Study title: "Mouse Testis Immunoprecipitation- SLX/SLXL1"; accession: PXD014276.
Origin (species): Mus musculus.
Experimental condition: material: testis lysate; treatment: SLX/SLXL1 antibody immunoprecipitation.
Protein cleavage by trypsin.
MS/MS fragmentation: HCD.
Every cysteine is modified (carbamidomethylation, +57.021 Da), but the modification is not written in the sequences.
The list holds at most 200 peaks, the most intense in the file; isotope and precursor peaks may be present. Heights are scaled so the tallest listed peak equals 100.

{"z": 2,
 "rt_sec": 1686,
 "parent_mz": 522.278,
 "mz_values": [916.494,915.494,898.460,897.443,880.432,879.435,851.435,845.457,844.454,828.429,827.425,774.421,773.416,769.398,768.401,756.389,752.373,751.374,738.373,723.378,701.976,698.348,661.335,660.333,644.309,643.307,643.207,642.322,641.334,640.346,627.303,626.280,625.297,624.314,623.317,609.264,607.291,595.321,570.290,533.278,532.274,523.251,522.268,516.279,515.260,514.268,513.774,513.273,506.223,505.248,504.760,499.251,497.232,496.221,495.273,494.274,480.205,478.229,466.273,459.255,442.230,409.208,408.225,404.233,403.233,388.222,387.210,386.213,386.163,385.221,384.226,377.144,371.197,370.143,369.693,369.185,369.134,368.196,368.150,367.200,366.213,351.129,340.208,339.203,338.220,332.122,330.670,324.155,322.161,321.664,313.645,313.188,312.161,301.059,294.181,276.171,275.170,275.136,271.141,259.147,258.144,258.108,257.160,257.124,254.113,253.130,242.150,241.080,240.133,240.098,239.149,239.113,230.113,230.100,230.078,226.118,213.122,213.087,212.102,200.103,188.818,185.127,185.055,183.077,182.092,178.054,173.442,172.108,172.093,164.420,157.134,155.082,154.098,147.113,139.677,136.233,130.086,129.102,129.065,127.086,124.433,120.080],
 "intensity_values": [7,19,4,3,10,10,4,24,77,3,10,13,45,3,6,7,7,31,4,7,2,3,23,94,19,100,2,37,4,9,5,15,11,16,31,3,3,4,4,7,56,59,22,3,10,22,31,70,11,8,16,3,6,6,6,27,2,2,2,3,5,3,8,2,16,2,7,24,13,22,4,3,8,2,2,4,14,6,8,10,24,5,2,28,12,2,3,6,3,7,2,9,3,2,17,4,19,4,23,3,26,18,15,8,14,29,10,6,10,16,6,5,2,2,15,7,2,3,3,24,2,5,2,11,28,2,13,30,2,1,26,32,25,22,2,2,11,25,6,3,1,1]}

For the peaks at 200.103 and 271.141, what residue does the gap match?
Delta = 71.038; match: alanine (A) (residue mass 71.037).

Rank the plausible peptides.
QAAIQEQQK
Probability: 0.99

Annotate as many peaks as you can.
y1-H2O (129.102) | y1-NH3 (130.086) | y1 (147.113) | int. AI-CO (157.134) | a2 (172.108) | b2-H2O (182.092) | b2-NH3 (183.077) | int. AI (185.127) | b2 (200.103) | int. QE-CO (230.113) | int. QE-H2O (240.098) | int. IQ (242.150) | b3-H2O (253.130) | b3-NH3 (254.113) | int. QQ (257.124) | y2-H2O (257.160) | int. QE (258.108) | y2-NH3 (258.144) | y2-NH3 iso1 (259.147) | b3 (271.141) | y2 (275.170) | y2 iso1 (276.171) | int. AIQ (313.188) | y5-H2O^2 (321.664) | y5-NH3^2 (322.161) | y5^2 (330.670) | b4-H2O (366.213) | b4-NH3 (367.200) | b4 (384.226) | y3-H2O (385.221) | y6^2 (387.210) | y3 (403.233) | y3 iso1 (404.233) | int. AIQE (442.230) | b5-H2O (494.274) | b5-H2O iso1 (495.273) | int. IQEQ (499.251) | precursor-H2O^2 (513.273) | precursor-H2O^2 iso1 (513.774) | y4-H2O (514.268) | y4 (532.274) | y4 iso1 (533.278) | b6-H2O (623.317) | y5-H2O (642.322) | y5-NH3 (643.307) | y5-NH3 iso1 (644.309) | y5 (660.333) | y5 iso1 (661.335) | b7-H2O (751.374) | b7-H2O iso1 (752.373) | y6-NH3 (756.389) | y6 (773.416) | y6 iso1 (774.421) | y7-NH3 (827.425) | y7-NH3 iso1 (828.429) | y7 (844.454) | y7 iso1 (845.457) | b8-H2O (879.435) | b8-H2O iso1 (880.432) | b8 (897.443) | y8-NH3 (898.460) | y8 (915.494) | y8 iso1 (916.494)